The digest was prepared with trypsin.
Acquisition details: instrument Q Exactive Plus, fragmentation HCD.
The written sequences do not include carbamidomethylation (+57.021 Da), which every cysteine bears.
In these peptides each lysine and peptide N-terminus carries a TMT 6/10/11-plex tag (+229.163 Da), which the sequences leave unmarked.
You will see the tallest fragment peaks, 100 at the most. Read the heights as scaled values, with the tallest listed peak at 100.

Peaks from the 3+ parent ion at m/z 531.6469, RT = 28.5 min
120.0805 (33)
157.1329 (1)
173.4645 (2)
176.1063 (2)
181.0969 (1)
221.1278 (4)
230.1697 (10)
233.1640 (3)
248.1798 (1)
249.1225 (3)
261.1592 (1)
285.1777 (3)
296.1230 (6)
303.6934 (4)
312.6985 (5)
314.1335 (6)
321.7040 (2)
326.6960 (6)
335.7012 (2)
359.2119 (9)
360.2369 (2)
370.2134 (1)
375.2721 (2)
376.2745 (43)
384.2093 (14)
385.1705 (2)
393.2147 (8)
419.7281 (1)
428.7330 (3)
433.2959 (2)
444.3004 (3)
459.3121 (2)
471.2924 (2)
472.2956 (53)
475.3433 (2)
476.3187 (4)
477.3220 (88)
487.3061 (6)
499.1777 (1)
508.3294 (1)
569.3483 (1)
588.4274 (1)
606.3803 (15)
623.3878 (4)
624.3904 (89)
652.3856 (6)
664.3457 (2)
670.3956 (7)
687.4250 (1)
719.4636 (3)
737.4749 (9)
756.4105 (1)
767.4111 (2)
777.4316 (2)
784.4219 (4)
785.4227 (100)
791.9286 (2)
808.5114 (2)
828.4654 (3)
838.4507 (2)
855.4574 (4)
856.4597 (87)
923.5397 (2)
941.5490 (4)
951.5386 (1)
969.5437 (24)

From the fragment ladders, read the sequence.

Precursor m/z = 531.6469, charge = 3+, neutral mass = 1591.919 Da.

y series, C-terminal residue first, counted from water plus a proton (19.018):
y1 376.2745: +357.2567 = K(+229.16)
y2 477.3220: +101.0475 = T
y3 624.3904: +147.0684 = F
y4 737.4749: +113.0845 = L/I
y5 808.5114: +71.0365 = A
y6 923.5397: +115.0283 = D
Last y ion to MH+: 669.39 = a gap that this step does not resolve

b series, reading in from the N-terminus, initial value a proton (1.007):
b1 359.2119: +358.2046 = E with the terminal +229.16
b2 472.2956: +113.0837 = L/I
b3 569.3483: +97.0527 = P
b4 670.3956: +101.0473 = T
b5 785.4227: +115.0271 = D
b6 856.4597: +71.0370 = A
b7 969.5437: +113.0840 = L/I
Last b -> MH+ - H2O (whole peptide): 605.37 = a gap that this step does not resolve

Answer: the peptide is ELPTDALFTK, with calculated mass 1591.923 Da. The mass differences alone cannot distinguish L from I.

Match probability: 99%
Peak labels: y1 +K at 376.2745, y2 +T at 477.3220, y3 +F at 624.3904, y3²⁺ at 312.6985, y4 +L at 737.4749, y5 +A at 808.5114, y6 +D at 923.5397, b1 +E at 359.2119, b2 +L at 472.2956, b3 +P at 569.3483, b4 +T at 670.3956, b5 +D at 785.4227, b6 +A at 856.4597, b7 +L at 969.5437, y2-H2O at 459.3121, y3-H2O at 606.3803, y3-H2O²⁺ at 303.6934, y4-H2O at 719.4636, y4-H2O²⁺ at 360.2369, b4-H2O at 652.3856, b5-H2O at 767.4111, b6-H2O at 838.4507, b7-H2O at 951.5386, a2 at 444.3004, a6 at 828.4654, a7 at 941.5490, FT-CO internal at 221.1278, LF-CO internal at 233.1640, FT internal at 249.1225, LF internal at 261.1592, PTD-H2O internal at 296.1230, PTD internal at 314.1335, PTDA internal at 385.1705, imm(F) at 120.0805, cleaved tag at 230.1697